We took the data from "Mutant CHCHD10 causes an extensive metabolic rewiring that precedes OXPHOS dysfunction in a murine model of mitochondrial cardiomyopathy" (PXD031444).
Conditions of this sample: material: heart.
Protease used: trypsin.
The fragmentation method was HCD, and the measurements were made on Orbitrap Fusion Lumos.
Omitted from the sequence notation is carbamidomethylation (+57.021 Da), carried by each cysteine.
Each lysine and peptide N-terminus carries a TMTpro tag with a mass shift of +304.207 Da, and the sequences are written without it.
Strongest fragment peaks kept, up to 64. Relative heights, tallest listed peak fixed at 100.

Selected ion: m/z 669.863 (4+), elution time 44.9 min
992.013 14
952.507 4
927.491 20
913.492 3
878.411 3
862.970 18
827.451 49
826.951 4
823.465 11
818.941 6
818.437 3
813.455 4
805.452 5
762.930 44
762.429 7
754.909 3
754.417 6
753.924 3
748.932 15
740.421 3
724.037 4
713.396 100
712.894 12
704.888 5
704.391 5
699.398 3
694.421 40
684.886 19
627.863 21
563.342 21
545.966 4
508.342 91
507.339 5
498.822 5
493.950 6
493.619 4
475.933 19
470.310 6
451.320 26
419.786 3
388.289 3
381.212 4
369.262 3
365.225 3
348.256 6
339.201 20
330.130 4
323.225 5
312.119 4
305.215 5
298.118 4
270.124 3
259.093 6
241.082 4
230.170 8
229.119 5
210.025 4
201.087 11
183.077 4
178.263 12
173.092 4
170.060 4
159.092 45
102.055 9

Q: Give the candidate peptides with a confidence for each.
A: KTTGEENGVEAEEWGK
Probability: 0.99
Other possibilities: none close

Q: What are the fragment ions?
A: imm E (102.06), imm W (159.09), int. EA-CO (173.09), int. EA-H2O (183.08), int. EA (201.09), int. VE (229.12), int. EE-H2O (241.08), int. EE (259.09), whole tag (305.22), int. EAE-H2O (312.12), int. EAE (330.13), y3-NH3 2+ (339.20), b1 2+ (369.26), b2 2+ (419.79), y1 (451.32), b3 2+ (470.31), b4 2+ (498.82), y2 (508.34), b5 2+ (563.34), b6 2+ (627.86), b7 2+ (684.89), y3 (694.42), b8-H2O 2+ (704.39), b8-NH3 2+ (704.89), b8 2+ (713.40), b9-H2O 2+ (753.92), b9-NH3 2+ (754.42), b9 2+ (762.93), y4-H2O (805.45), b10-NH3 2+ (818.94), y4 (823.47), b10 2+ (827.45), b11 2+ (862.97), b12 2+ (927.49), y5 (952.51), b13 2+ (992.01)